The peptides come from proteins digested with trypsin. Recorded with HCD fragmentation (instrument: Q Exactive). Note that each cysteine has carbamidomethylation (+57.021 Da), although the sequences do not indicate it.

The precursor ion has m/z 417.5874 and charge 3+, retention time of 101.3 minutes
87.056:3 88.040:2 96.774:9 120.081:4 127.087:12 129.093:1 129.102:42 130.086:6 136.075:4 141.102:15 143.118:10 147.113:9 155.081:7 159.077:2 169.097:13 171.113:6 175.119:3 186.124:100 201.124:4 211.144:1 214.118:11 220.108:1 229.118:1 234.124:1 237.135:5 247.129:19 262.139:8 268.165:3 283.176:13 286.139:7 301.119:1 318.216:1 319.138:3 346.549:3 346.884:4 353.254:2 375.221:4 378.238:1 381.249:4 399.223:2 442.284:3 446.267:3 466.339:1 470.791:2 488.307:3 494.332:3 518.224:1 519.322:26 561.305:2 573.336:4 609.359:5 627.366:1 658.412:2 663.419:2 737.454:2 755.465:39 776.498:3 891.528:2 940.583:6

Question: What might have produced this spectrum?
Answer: NVPGKPGLLLDK
ID confidence: 0.99

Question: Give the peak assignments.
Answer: 87.056 = a1, 88.040 = Imm-D, 127.087 = int. PG-CO, 129.102 = y1-H2O, 130.086 = y1-NH3, 143.118 = int. GL-CO, 147.113 = y1, 155.081 = int. PG, 171.113 = int. GL, 186.124 = a2, 201.124 = int. LD-CO, 214.118 = b2, 229.118 = int. LD, 262.139 = y2, 268.165 = int. PGL, 283.176 = a3, 346.549 = y10^3, 346.884 = y10^3 M+1, 375.221 = y3, 378.238 = y7^2, 381.249 = int. PGLL, 442.284 = y8^2, 470.791 = y9^2, 488.307 = y4, 494.332 = int. PGLLL, 519.322 = y10^2, 609.359 = int. PGLLLD, 658.412 = y6, 737.454 = y7-H2O, 755.465 = y7, 940.583 = y9